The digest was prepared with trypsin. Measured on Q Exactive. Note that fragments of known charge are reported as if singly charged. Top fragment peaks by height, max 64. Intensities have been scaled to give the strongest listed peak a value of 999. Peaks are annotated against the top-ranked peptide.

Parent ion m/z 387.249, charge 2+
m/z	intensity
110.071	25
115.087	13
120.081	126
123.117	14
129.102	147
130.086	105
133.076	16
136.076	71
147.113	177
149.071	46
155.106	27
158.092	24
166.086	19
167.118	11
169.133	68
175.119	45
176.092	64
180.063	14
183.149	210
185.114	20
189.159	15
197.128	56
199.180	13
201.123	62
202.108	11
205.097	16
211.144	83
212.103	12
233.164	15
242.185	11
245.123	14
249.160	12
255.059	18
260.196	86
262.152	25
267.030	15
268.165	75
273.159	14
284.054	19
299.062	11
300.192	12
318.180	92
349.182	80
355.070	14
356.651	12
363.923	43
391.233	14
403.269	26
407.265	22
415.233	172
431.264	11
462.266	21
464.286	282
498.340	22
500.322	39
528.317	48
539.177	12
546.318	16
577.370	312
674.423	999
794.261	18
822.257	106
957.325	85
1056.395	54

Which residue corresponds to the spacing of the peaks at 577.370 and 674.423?
The match is proline (P): gap 97.053, residue mass 97.053.

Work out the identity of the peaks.
y1 = 147.113, y2 = 260.196, y3 = 407.265, y4 = 464.286, y5 = 577.370, y6 = 674.423, b2 = 197.128, y1-H2O = 129.102, y1-NH3 = 130.086, y2-H2O = 242.185, a2 = 169.133, internal-PL-CO = 183.149, internal-GF = 205.097, internal-PL = 211.144, internal-PLG = 268.165, internal-LGF = 318.180, internal-PLGF = 415.233, internal-LGFI = 431.264, internal-PLGFI = 528.317, Imm-F = 120.081

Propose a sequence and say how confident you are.
#1 VPLGFIK - 0.99

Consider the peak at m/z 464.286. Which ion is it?
At m/z 464.286 the ion is y4, which denotes the last 4 residues (GFIK), charge 1+.

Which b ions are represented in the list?
b2.

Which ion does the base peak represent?
m/z 674.423 = y6; the last 6 residues (PLGFIK), charge 1+.

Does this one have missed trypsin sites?
Zero missed sites.